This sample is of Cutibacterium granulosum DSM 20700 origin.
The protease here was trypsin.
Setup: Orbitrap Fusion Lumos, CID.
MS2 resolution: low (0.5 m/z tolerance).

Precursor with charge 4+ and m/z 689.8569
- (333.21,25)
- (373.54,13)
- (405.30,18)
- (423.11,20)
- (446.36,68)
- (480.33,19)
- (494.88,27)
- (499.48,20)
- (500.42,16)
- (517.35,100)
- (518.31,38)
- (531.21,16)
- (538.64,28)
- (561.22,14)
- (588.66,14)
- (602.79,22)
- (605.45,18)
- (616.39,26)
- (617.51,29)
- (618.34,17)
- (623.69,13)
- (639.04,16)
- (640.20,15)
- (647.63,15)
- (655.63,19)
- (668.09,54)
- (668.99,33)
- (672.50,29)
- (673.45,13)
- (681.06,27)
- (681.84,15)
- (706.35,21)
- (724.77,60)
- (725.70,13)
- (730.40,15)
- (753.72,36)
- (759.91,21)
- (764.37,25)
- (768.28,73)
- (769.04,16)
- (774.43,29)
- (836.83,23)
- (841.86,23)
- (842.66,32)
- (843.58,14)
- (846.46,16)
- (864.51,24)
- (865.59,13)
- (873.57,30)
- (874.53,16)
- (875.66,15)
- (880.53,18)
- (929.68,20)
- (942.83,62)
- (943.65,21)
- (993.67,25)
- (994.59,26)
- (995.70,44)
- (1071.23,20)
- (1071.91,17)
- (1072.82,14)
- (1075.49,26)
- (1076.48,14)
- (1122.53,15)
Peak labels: y3 333.21, y4 446.36, y5 517.35, y6 616.39, y8 843.58, y12++ 617.51, y13++ 668.09, y14++ 724.77, y15++ 768.28, y18++ 942.83, b4 423.11, b7 774.43, b8 873.57, b9++ 494.88, b10 1075.49, b16++ 880.53, b20++ 1071.23, b24+++ 842.66, y5 iso1 518.31, b8 iso1 874.53, b10 iso1 1076.48
ID: SYGDHTIVN(+0.98)SFSLTVHPGQVVALTGR - good, 85%
Modifications: deamidation on N9 | Formula: C122H190N34O39 | Calculated monoisotopic mass: 2755.3929 Da | Precursor mass error: +2.0 ppm | Share of listed intensity explained: 48% | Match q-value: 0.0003 | Protein's organism: Cutibacterium granulosum